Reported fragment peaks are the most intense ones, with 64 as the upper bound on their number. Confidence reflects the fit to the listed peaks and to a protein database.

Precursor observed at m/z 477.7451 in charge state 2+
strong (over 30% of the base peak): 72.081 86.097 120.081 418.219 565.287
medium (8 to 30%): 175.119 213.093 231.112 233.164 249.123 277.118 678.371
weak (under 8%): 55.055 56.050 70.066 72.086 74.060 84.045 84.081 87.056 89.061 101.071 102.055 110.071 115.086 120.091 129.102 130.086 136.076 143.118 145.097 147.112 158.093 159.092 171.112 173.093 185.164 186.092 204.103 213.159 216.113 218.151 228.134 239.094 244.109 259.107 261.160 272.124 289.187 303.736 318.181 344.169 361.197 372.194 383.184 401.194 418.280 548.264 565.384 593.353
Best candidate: EFLFGWR
Match confidence: high
Modifications: none; Observed mass: 953.476 Da
Matched peaks: [(86.097, "imm(L/I)"), (120.081, "imm(F)"), (418.219, "y3"), (565.287, "y4"), (249.123, "a2"), (175.119, "y1"), (678.371, "y5"), (277.118, "b2"), (233.164, "int. FL-CO"), (259.107, "b2-H2O"), (84.045, "imm(E-H2O)"), (102.055, "a1"), (159.092, "imm(W)"), (401.194, "y3-NH3"), (361.197, "y2"), (244.109, "int. GW"), (158.093, "y1-NH3"), (372.194, "b3-H2O"), (548.264, "y4-NH3"), (216.113, "int. GW-CO"), (344.169, "y2-NH3"), (261.160, "int. FL"), (318.181, "int. LFG")]

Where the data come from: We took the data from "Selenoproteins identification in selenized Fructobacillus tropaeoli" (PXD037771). Sample organism: Fructobacillus tropaeoli. Protein digestion was performed with trypsin. Fragmentation was carried out by HCD, with Q Exactive HF as the instrument.